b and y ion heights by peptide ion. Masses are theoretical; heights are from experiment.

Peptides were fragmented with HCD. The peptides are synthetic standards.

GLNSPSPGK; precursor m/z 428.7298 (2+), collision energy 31
147.113	12	y1
171.113	41	b2
204.134	9	y2
243.140	2	y5(2+)
285.156	9	b3
286.656	2	y6(2+)
301.187	100	y3
372.188	6	b4
388.219	16	y4
469.241	1	b5
485.272	75	y5
572.304	45	y6
686.347	96	y7

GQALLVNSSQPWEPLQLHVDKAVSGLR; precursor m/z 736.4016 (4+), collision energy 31
175.119	18	y1
186.087	39	b2
257.124	41	b3
288.203	2	y2
345.224	2	y3
361.209	5	y10(3+)
370.208	17	b4
432.257	7	y4
483.293	11	b5
511.635	7	y14(3+)
541.309	7	y10(2+)
582.361	11	b6
597.851	4	y11(2+)
602.362	6	y6
649.027	32	y17(3+)
661.881	9	y12(2+)
730.457	7	y7
766.949	100	y14(2+)
831.470	24	y15(2+)
845.484	9	y8
858.466	14	y23(3+)
923.496	5	b26(3+)
924.510	15	y16(2+)
944.552	6	y9
973.036	86	y17(2+)
998.527	8	b10
1081.611	8	y10
1181.119	5	y21(2+)
1532.891	4	y14

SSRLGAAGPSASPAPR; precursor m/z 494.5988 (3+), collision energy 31
172.108	1	y3(2+)
220.634	21	y4(2+)
264.150	8	y5(2+)
272.172	7	y2
286.661	1	b6(2+)
299.669	1	y6(2+)
322.180	2	b7(2+)
331.172	4	b3
343.209	7	y3
350.690	5	b8(2+)
391.711	27	y8(2+)
399.217	5	b9(2+)
420.222	8	y9(2+)
440.262	100	y4
442.733	7	b10(2+)
444.257	1	b4
455.741	4	y10(2+)
478.251	2	b11(2+)
501.278	3	b5
521.767	4	b12(2+)
527.294	60	y5
572.315	18	b6
598.331	38	y6
643.352	36	b7
685.363	43	y7
700.374	99	b8
782.416	12	y8
839.437	4	y9
884.458	8	b10
955.496	7	b11
1042.528	4	b12

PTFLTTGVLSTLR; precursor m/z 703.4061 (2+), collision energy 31
175.119	9	y1
199.108	35	b2
288.203	2	y2
346.176	44	b3
389.251	3	y3
459.260	20	b4
476.283	11	y4
560.308	10	b5
589.367	17	y5
661.356	3	b6
688.435	11	y6
745.457	44	y7
817.445	5	b8
846.504	56	y8
930.529	3	b9
947.552	100	y9
1060.636	39	y10
1207.704	40	y11
1308.752	14	y12

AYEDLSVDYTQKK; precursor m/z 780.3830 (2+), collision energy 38
147.113	28	y1
235.108	100	b2
275.208	44	y2
403.266	26	y3
479.177	26	b4
504.314	37	y4
667.377	47	y5
782.404	53	y6
881.473	22	y7
968.505	65	y8
1081.589	26	y9
1325.658	20	y11

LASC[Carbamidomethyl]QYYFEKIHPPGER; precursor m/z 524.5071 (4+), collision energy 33
175.119	12	y1
185.128	31	b2
229.622	3	y4(2+)
272.160	3	b3
278.148	39	y5(2+)
346.677	7	y6(2+)
361.183	3	y3
403.219	3	y7(2+)
403.884	3	y10(3+)
458.236	29	y4
458.238	29	y11(3+)
467.267	11	y8(2+)
512.593	2	y12(3+)
531.788	12	y9(2+)
555.279	100	y13(3+)
555.289	100	y5
560.250	5	b5
605.322	34	y10(2+)
608.623	14	y14(3+)
637.633	20	y15(3+)
640.970	4	b16(3+)
661.312	9	y16(3+)
686.854	37	y11(2+)
692.347	29	y6
768.386	36	y12(2+)
805.432	10	y7
832.415	19	y13(2+)
912.430	4	y14(2+)
933.526	4	y8
1062.569	2	y9
1209.637	1	y10

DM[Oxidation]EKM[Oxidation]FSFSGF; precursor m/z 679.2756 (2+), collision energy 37
166.086	100	y1
223.108	56	y2
263.070	19	b2
310.140	13	y3
334.125	1	b5(2+)
392.112	12	b3
407.659	1	b6(2+)
451.175	5	b7(2+)
457.208	2	y4
520.207	7	b4
568.225	1	b9(2+)
667.243	6	b5
814.311	4	b6
838.344	1	y7
901.343	4	b7
1048.411	1	b8